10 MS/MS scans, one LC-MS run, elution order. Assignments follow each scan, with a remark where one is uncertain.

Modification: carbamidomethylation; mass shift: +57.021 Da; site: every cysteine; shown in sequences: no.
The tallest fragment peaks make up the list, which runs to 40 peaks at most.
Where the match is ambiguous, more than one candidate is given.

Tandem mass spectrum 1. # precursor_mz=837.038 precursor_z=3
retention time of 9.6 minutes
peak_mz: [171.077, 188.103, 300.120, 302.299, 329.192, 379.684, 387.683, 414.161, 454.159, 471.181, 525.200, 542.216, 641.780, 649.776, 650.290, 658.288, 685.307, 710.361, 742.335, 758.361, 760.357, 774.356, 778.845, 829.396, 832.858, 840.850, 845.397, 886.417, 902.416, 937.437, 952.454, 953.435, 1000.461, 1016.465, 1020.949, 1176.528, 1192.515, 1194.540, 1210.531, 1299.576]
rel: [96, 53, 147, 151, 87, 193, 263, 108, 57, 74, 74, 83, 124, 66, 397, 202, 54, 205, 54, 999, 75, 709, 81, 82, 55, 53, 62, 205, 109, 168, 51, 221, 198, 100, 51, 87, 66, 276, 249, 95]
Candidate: GDAGP[Oxidation]AGPKGEP[Oxidation]GSP[Oxidation]GENGAP[Oxidation]GQMGPR
Chance of being right: 20%
Alternative assignments: GDAGPAGP[Oxidation]KGEP[Oxidation]GSP[Oxidation]GENGAP[Oxidation]GQMGPR (confidence 10%)
Same sequence; the site is what is uncertain.
Fragment annotation for the first candidate:
329.19	y3+ +GPR
758.36	y7+
379.68	y7++
829.40	y8+ +A
886.42	y9+ +G
1000.46	y10+ +N
1299.58	y13+ +P[Oxidation]GE
650.29	y13++
778.85	y16++ +P[Oxidation]GS
414.16	b5+
542.22	b7+ +AG
953.44	b11+
1210.53	b14+ +P[Oxidation]GS
840.85	b19++
641.78	y13-NH3++
1192.52	b14-H2O+
171.08	internal-GP[Oxidation]
300.12	internal-GEP[Oxidation]
471.18	internal-P[Oxidation]GENG

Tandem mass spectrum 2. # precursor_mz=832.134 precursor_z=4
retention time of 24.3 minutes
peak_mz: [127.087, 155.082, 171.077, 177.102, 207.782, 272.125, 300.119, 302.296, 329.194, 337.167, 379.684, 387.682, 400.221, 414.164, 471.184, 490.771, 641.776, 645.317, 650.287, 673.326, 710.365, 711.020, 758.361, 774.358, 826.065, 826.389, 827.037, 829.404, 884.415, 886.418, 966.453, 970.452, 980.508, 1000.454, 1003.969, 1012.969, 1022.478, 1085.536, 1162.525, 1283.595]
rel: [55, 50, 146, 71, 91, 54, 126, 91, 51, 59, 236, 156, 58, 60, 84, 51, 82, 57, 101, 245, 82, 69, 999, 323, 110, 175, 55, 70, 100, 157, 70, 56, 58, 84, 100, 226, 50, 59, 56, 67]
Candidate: GFSGLDGAKGDAGPAGPKGEP[Oxidation]GSP[Oxidation]GENGAP[Oxidation]GQMGPR
Chance of being right: 35%
Alternative assignments: nothing close
Fragment annotation:
329.19	y3+ +GPR
645.32	y6+ +GQM
758.36	y7+ +P[Oxidation]
379.68	y7++
829.40	y8+ +A
886.42	y9+ +G
1000.45	y10+ +N
650.29	y13++ +P[Oxidation]GE
1012.97	y21++
774.36	y25+++
970.45	b22++
641.78	y13-NH3++
1003.97	y21-H2O++
1283.60	b15-H2O+
177.10	a2+
127.09	internal-GP-CO
155.08	internal-GP
171.08	internal-P[Oxidation]G
300.12	internal-GEP[Oxidation]
414.16	internal-P[Oxidation]GEN
471.18	internal-P[Oxidation]GENG

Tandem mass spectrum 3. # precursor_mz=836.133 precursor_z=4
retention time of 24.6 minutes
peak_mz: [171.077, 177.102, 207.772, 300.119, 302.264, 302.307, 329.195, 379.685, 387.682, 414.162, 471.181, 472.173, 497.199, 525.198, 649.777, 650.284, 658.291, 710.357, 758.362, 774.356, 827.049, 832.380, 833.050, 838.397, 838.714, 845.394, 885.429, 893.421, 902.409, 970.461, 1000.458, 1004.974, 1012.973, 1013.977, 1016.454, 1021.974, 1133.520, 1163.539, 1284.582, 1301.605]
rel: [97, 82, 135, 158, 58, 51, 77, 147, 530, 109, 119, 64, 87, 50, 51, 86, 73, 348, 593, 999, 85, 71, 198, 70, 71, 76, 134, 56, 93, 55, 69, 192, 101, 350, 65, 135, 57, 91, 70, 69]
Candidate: GFSGLDGAKGDAGPAGPKGEP[Oxidation]GSP[Oxidation]GENGAP[Oxidation]GQM[Oxidation]GPR
Chance of being right: 35%
Alternative assignments: nothing close
Fragment annotation:
329.20	y3+ +GPR
774.36	y7+
387.68	y7++
845.39	y8+ +A
902.41	y9+ +G
1016.45	y10+ +N
658.29	y13++ +P[Oxidation]GE
1133.52	b13+
1301.61	b15+ +PA
885.43	b20++
970.46	b22++ +P[Oxidation]G
1013.98	b23++ +S
1163.54	b26++ +P[Oxidation]GE
833.05	b28+++ +NG
1284.58	b29++ +A
710.36	y7-CH4SO+
649.78	y13-NH3++
1004.97	b23-H2O++
177.10	a2+
171.08	internal-P[Oxidation]G
300.12	internal-GEP[Oxidation]
414.16	internal-P[Oxidation]GEN
471.18	internal-P[Oxidation]GENG

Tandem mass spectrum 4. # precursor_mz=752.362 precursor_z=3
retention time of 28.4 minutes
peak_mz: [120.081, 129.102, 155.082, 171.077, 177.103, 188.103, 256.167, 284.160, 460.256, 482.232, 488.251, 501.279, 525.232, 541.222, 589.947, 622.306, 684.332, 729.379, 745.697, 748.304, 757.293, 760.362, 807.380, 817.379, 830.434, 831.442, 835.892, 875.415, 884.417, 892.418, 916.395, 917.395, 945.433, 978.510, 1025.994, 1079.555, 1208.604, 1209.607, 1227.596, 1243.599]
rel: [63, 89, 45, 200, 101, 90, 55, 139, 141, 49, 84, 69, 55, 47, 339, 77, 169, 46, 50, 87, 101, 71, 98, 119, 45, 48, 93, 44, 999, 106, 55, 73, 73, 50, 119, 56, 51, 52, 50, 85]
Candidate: GFP[Oxidation]GLPGPSGEP[Oxidation]GKQGPSGASGER
Chance of being right: 40%
Alternative assignments: nothing close
Fragment annotation:
760.36	y8+
817.38	y9+ +G
945.43	y10+ +Q
1243.60	y13+ +P[Oxidation]GK
622.31	y13++
807.38	y17++
835.89	y18++ +G
884.42	y19++ +P
1025.99	y22++ +P[Oxidation]GL
684.33	y22+++
488.25	b5+
875.42	y19-H2O++
177.10	a2+
460.26	a5+
155.08	internal-PG
171.08	internal-P[Oxidation]G
284.16	internal-P[Oxidation]GL
525.23	internal-PGPSGE
541.22	internal-PSGEP[Oxidation]G
120.08	immonium F

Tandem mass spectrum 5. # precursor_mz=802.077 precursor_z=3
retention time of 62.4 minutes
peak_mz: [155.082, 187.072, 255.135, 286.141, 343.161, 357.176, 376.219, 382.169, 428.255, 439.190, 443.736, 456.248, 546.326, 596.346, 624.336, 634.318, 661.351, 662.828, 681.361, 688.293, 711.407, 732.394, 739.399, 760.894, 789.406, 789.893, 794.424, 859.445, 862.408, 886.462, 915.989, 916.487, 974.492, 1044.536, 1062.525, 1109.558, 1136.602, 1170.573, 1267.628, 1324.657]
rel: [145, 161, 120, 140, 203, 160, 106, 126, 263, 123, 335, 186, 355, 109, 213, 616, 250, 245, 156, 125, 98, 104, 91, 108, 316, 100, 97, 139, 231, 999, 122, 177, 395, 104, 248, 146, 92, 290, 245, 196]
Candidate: not identified

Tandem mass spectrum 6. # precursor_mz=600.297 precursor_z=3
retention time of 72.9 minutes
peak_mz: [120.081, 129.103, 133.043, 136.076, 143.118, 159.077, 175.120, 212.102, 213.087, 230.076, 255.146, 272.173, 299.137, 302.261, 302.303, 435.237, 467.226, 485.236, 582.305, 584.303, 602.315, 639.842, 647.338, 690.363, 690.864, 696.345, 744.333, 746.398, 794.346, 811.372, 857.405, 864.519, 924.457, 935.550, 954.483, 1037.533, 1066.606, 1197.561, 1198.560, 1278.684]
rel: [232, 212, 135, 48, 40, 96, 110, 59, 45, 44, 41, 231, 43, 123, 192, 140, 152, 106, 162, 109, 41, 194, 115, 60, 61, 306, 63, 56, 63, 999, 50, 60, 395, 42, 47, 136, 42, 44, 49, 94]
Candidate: SGTASVVCLLN[Deamidated]NFYPR
Chance of being right: 95%
Alternative assignments: nothing close
Fragment annotation:
175.12	y1+ +R
272.17	y2+ +P
435.24	y3+ +Y
582.31	y4+ +F
696.35	y5+ +N
811.37	y6+ +N[Deamidated]
924.46	y7+ +L
1037.53	y8+ +L
1197.56	y9+ +C
602.32	b7+
255.15	y2-NH3+
794.35	y6-NH3+
299.14	b4-H2O+
485.24	b6-H2O+
584.30	b7-H2O+
744.33	b8-H2O+
857.41	b9-H2O+
159.08	internal-GT
230.08	internal-N[Deamidated]N
120.08	immonium F
133.04	immonium C(cam)
136.08	immonium Y
1198.56	y9+ 13C

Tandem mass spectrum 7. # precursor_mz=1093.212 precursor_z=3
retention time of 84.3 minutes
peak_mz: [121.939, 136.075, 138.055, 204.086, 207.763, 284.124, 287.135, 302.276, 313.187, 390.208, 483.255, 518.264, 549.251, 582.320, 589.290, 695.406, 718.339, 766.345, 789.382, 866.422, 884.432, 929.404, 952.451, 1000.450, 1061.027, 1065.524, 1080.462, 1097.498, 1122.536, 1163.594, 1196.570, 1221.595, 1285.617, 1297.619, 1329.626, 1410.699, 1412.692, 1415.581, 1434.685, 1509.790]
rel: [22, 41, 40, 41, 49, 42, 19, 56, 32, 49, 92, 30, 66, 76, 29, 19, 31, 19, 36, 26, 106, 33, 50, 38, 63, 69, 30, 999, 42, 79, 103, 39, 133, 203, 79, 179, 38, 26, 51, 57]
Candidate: M[Oxidation]KEIAEAYLGYPVTNAVITVPAYFNDSQR picked at isotope +1
Chance of being right: 85%
Alternative assignments: nothing close
Fragment annotation:
390.21	y3+ +SQR
766.35	y6+ +FND
929.40	y7+ +Y
1000.45	y8+ +A
1097.50	y9+ +P
549.25	y9++
1196.57	y10+ +V
1297.62	y11+ +T
1410.70	y12+ +I
1509.79	y13+ +V
518.26	b4+
589.29	b5+ +A
718.34	b6+ +E
789.38	b7+ +A
952.45	b8+ +Y
1065.52	b9+ +L
1122.54	b10+ +G
1285.62	b11+ +Y
884.43	b16++
1080.46	y9-NH3+
287.14	internal-TNA
483.26	internal-PVTNA
582.32	internal-PVTNAV
136.08	immonium Y

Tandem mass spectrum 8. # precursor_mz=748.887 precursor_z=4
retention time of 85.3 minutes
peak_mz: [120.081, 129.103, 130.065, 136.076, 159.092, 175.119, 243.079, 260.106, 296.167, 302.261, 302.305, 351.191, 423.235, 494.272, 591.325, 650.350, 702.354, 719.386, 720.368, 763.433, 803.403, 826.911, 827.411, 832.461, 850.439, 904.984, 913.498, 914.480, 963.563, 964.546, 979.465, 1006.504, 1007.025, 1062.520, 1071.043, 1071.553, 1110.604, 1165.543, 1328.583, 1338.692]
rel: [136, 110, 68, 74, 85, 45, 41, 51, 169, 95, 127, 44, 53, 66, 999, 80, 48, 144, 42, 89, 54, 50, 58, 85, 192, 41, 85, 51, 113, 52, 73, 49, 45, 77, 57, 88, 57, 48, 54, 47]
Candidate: KSLYSAISLFNNPVKYWEMQPATFR picked at isotope +2
Chance of being right: 95%
Alternative assignments: nothing close
Fragment annotation:
175.12	y1+ +R
423.24	y3+ +TF
494.27	y4+ +A
591.33	y5+ +P
296.17	y5++
719.39	y6+ +Q
850.44	y7+ +M
979.47	y8+ +E
1165.54	y9+ +W
1328.58	y10+ +Y
826.91	y13++ +PVK
650.35	b6+
763.43	b7+ +I
963.56	b9+ +SL
1110.60	b10+ +F
1338.69	b12+ +NN
913.50	b16++
1071.04	b18++ +WE
702.35	y6-NH3+
351.19	y6-H2O++
1062.52	y17-NH3++
832.46	b8-H2O+
904.98	b16-NH3++
260.11	internal-MQ
803.40	internal-PVKYWE
120.08	immonium F
136.08	immonium Y
159.09	immonium W
827.41	y13++ 13C
1071.55	b18++ 13C

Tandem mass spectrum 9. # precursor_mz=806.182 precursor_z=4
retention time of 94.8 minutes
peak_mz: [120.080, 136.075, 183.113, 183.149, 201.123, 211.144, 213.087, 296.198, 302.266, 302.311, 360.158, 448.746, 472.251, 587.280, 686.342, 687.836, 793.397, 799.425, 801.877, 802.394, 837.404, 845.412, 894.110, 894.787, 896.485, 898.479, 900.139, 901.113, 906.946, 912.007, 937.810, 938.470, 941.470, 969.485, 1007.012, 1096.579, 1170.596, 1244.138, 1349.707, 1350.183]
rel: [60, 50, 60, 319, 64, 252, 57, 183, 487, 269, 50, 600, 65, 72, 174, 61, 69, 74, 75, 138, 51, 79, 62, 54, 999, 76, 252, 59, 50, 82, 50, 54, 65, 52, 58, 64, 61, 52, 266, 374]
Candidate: ISLPLPNFSSLNLRETN[Deamidated]LDSLPLVDTHSK
Chance of being right: 45%
Alternative assignments: ISLPLPNFSSLN[Deamidated]LRETNLDSLPLVDTHSK (confidence 30%)
Same sequence; the site is what is uncertain.
Fragment annotation for the first candidate:
472.25	y4+
587.28	y5+ +D
686.34	y6+ +V
799.43	y7+ +L
896.49	y8+ +P
448.75	y8++
1096.58	y10+ +SL
1170.60	y21++
1244.14	y22++ +F
1349.71	y24++ +PN
900.14	y24+++
937.81	y25+++ +L
201.12	b2+ +IS
183.11	b2-H2O+
296.20	b3-H2O+
183.15	internal-LP-CO
211.14	internal-LP
120.08	immonium F

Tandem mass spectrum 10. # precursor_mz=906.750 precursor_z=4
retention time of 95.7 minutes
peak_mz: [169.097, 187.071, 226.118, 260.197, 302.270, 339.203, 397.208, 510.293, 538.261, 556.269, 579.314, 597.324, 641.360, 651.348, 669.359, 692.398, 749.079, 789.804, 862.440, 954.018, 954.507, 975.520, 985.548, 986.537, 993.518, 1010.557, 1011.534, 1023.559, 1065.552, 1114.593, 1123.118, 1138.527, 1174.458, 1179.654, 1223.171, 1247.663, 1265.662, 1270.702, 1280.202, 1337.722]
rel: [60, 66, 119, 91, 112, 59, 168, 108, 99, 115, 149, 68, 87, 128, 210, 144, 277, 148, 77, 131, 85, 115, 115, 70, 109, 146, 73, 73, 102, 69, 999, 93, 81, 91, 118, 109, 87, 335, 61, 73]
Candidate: GAGEAGLLPALDLSIPQLSLDAHLPSGKVEVAGADLK picked at isotope +1
Chance of being right: 90%
Alternative assignments: nothing close
Fragment annotation:
260.20	y2+ +LK
1270.70	y13+
692.40	y14++ +L
954.02	y19++
1010.56	y20++ +L
1123.12	y22++ +PQ
749.08	y22+++
1179.65	y23++ +I
1223.17	y24++ +S
985.55	y29+++
556.27	b7+
669.36	b8+ +L
1065.55	b12+
1265.66	b14+ +LS
1114.59	y22-NH3++
538.26	b7-H2O+
651.35	b8-H2O+
1247.66	b14-H2O+
641.36	a8+
169.10	internal-PA
187.07	internal-GE
226.12	internal-PQ
339.20	internal-IPQ
397.21	internal-PALD
510.29	internal-PALDL
597.32	internal-PALDLS

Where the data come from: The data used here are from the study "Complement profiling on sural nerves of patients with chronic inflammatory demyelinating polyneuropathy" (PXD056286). Derived from Homo sapiens. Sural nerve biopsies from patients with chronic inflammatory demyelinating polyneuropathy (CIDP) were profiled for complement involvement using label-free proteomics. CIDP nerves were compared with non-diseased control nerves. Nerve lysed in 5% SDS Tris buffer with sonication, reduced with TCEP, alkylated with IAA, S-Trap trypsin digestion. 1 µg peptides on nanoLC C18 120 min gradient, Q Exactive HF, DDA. Recorded for this sample: material: sural nerve. Protein digestion was performed with trypsin. Peptides were fragmented with HCD and the spectra were recorded on Q Exactive HF.